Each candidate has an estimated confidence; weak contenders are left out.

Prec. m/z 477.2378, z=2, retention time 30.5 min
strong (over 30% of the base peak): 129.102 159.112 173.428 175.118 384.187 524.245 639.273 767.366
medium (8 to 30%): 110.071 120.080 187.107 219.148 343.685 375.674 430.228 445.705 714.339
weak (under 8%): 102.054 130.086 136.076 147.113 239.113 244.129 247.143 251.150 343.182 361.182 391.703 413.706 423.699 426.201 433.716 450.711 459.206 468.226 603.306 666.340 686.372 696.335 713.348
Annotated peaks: y6(2+) at 384.187 | y5 at 639.273 | a2 at 159.112 | y6 at 767.366 | y4 at 524.245 | y1 at 175.118 | y6-17(2+) at 375.674 | b2 at 187.107 | b4 at 430.228 | y3 at 361.182 | y7(2+) at 433.716 | imm. Y at 136.076 | int(KD) at 244.129
Candidates: {"SVKDYADR": 0.99}
Mods: none
Chemical formula: C40H64N12O15
Calculated monoisotopic mass: 952.4614 Da
Precursor mass error: -0.4 ppm
Share of listed intensity explained: 59%
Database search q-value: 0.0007
Source protein: BMP family ABC transporter substrate-binding protein (WMQ36_20070, A0ABV1DA63)
Order not shown by the fragments: A6-D7

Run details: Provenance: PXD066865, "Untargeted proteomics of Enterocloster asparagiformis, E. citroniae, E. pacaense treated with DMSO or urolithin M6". The proteins were cleaved with trypsin. For these measurements the instrument was Orbitrap Fusion.